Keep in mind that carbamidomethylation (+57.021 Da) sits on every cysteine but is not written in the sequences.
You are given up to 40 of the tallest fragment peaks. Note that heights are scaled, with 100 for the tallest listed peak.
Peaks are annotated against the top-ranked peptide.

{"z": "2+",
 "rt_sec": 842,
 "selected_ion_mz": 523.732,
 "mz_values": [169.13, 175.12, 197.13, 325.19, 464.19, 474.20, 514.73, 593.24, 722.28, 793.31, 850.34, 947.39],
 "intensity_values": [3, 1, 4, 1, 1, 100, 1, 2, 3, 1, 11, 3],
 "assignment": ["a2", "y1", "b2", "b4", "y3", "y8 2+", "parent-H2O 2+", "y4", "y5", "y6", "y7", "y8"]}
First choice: VPGAEECER, 0.99
PTMs: only the fixed ones
Explained intensity: 100%
Precursor neutral mass: 1045.449 Da
Stretches of unproven order: C7-E8

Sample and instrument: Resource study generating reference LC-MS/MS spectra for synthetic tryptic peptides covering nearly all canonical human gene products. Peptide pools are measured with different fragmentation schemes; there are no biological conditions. Conditions of this sample: run type: standard. The experiment used HCD for fragmentation. Source: synthetic peptides.